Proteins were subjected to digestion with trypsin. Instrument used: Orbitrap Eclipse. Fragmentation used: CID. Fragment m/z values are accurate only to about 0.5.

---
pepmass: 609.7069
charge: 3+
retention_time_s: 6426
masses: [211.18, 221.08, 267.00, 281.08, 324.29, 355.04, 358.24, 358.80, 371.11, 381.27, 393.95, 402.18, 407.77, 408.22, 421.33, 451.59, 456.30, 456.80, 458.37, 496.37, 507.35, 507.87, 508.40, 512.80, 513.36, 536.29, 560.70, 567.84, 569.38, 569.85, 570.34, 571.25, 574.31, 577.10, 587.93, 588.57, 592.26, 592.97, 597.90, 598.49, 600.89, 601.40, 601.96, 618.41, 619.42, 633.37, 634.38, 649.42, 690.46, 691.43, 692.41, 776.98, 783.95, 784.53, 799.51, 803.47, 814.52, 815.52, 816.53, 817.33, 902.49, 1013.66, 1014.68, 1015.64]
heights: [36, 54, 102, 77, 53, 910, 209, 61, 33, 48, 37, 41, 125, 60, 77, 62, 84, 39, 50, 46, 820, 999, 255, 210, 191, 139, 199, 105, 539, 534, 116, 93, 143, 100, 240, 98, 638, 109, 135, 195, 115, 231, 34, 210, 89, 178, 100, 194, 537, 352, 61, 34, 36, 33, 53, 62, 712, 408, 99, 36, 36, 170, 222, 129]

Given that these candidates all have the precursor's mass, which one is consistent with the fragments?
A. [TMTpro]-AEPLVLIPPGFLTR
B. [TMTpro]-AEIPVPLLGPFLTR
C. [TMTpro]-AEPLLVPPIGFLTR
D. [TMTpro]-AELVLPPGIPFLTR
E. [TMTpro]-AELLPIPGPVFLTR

B, i.e. [TMTpro]-AEIPVPLLGPFLTR. b and y ion matches: 8 for A, 10 for B, 5 for C, 5 for D and 2 for E.

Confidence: secure, 99%
Interpreted peaks:
y4	536.29
y5 +P	633.37
y6 +G	690.46
y7 +L	803.47
y7^2	402.18
y9 +PL	1013.66
y9^2	507.35
b3 +[TMTpro]-AEI	618.41
b5 +PV	814.52
b7^2 +PL	512.80
b8^2 +L	569.38
b9^2 +G	597.90
b3 iso1	619.42
b5 iso1	815.52